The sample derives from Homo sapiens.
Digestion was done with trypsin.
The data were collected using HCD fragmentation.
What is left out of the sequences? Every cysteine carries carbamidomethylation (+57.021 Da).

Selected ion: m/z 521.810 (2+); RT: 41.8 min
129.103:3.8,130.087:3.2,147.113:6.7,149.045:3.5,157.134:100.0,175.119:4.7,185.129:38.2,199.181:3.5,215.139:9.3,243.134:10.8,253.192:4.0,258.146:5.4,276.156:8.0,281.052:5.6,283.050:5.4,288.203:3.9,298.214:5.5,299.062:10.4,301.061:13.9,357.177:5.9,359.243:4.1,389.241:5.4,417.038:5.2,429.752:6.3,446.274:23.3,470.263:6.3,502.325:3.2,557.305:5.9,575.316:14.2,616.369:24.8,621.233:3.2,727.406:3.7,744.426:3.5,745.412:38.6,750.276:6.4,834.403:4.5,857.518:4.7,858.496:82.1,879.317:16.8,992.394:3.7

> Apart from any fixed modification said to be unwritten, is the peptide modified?
Yes. On the peptide: deamidation on Q8.

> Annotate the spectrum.
147.113,y1 +K
276.156,y2 +Q(deam)
389.241,y3 +I
502.325,y4 +L
616.369,y5 +N
745.412,y6 +E
858.496,y7 +I
429.752,y7^2
185.129,b2 +AI
298.214,b3 +I
129.103,y1-H2O
130.087,y1-NH3
258.146,y2-H2O
727.406,y6-H2O
157.134,a2
215.139,int(IE-CO)
243.134,int(IE)
357.177,int(IEN)
470.263,int(IIEN)

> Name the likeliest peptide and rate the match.
1. AIIENLIQ(deam)K: confident

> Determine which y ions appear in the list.
y1, y2, y3, y4, y5, y6 and y7.

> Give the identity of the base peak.
Ion a2 is the peak at m/z 157.134: the first 2 residues (AI), charge 1+, minus CO.